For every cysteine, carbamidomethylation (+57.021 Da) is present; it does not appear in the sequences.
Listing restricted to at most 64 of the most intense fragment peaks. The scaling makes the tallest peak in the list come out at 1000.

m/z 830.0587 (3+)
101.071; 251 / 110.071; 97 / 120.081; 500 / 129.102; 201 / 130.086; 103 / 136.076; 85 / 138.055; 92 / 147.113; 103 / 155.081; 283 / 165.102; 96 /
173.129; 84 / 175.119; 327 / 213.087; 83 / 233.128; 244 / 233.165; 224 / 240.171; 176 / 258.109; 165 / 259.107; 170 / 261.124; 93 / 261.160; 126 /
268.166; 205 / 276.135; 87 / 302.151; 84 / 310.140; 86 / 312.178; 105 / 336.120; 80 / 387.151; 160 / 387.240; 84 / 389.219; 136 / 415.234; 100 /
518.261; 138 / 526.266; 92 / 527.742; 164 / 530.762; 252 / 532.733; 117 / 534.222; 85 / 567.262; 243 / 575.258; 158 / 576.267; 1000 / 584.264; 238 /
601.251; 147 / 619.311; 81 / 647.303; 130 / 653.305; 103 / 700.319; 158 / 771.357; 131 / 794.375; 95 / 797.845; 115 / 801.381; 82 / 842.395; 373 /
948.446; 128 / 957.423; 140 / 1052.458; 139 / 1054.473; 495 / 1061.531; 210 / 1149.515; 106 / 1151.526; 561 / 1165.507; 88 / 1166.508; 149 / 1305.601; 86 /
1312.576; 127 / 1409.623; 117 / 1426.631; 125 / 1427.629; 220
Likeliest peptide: LFQEEFPGIP[Oxidation]YPPDAAVECHR, likely
Precursor neutral mass: 2487.154 Da
Peak assignments:
101.071; 251 Imm-Q / 110.071; 97 Imm-H / 120.081; 500 Imm-F / 129.102; 201 n/a / 130.086; 103 n/a / 136.076; 85 Imm-Y / 138.055; 92 n/a / 147.113; 103 n/a / 155.081; 283 internal-PG / 165.102; 96 n/a /
173.129; 84 n/a / 175.119; 327 y1 / 213.087; 83 internal-PD / 233.128; 244 internal-YP-CO / 233.165; 224 a2 / 240.171; 176 n/a / 258.109; 165 internal-QE / 259.107; 170 n/a / 261.124; 93 internal-YP / 261.160; 126 b2 /
268.166; 205 internal-PGI / 276.135; 87 internal-FQ / 302.151; 84 internal-FPG / 310.140; 86 internal-PPD / 312.178; 105 y2 / 336.120; 80 n/a / 387.151; 160 internal-QEE / 387.240; 84 n/a / 389.219; 136 b3 / 415.234; 100 internal-FPGI /
518.261; 138 b4 / 526.266; 92 n/a / 527.742; 164 y9²⁺ / 530.762; 252 n/a / 532.733; 117 n/a / 534.222; 85 internal-FQEE / 567.262; 243 y10-H2O²⁺ / 575.258; 158 n/a / 576.267; 1000 y10²⁺ / 584.264; 238 n/a /
601.251; 147 y4 / 619.311; 81 a5 / 647.303; 130 b5 / 653.305; 103 n/a / 700.319; 158 y5 / 771.357; 131 y6 / 794.375; 95 b6 / 797.845; 115 n/a / 801.381; 82 n/a / 842.395; 373 y7 /
948.446; 128 b8 / 957.423; 140 y8 / 1052.458; 139 n/a / 1054.473; 495 y9 / 1061.531; 210 b9 / 1149.515; 106 n/a / 1151.526; 561 y10 / 1165.507; 88 n/a / 1166.508; 149 n/a / 1305.601; 86 n/a /
1312.576; 127 n/a / 1409.623; 117 y12-H2O / 1426.631; 125 n/a / 1427.629; 220 y12

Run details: The material is from Mus musculus. Experimental condition: material: blood plasma. The digestion used trypsin. The peptide ions were fragmented by HCD.